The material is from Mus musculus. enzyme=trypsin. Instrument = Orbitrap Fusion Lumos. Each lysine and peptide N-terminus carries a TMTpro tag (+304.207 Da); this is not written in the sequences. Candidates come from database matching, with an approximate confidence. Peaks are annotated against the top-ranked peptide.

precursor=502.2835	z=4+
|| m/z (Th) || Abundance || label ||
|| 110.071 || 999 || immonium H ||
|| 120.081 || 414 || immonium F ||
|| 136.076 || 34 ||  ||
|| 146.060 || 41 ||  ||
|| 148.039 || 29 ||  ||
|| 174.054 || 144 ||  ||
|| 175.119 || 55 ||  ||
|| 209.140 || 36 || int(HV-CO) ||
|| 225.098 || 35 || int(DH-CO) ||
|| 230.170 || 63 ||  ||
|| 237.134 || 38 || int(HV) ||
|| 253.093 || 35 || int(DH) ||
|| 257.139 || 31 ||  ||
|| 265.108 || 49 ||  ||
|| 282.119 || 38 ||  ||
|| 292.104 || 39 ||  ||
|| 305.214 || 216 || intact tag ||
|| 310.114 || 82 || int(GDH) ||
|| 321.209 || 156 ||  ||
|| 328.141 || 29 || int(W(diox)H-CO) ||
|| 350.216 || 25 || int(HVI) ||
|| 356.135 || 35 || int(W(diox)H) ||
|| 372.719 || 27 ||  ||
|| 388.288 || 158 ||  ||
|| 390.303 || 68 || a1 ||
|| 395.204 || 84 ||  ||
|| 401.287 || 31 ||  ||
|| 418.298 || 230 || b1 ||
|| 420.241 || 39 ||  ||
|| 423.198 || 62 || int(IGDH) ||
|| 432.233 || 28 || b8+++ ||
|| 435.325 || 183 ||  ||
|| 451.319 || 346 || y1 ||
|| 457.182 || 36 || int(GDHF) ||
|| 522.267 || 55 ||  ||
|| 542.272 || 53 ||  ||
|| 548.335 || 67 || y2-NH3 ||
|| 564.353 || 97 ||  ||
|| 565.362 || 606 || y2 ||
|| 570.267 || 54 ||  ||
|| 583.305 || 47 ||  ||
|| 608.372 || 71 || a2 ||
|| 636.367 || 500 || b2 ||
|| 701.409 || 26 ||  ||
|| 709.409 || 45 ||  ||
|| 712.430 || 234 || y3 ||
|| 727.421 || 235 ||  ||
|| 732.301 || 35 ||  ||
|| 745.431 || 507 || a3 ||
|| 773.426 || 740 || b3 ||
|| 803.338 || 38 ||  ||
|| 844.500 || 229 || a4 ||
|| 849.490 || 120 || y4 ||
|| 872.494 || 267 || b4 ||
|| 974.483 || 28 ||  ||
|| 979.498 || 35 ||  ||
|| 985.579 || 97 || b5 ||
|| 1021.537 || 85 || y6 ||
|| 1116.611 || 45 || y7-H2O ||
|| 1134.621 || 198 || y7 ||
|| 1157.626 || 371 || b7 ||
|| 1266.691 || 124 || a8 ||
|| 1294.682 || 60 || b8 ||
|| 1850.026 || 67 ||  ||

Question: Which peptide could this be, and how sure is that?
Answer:
* IW(diox)HVIGDHFNK, fairly confident, 90%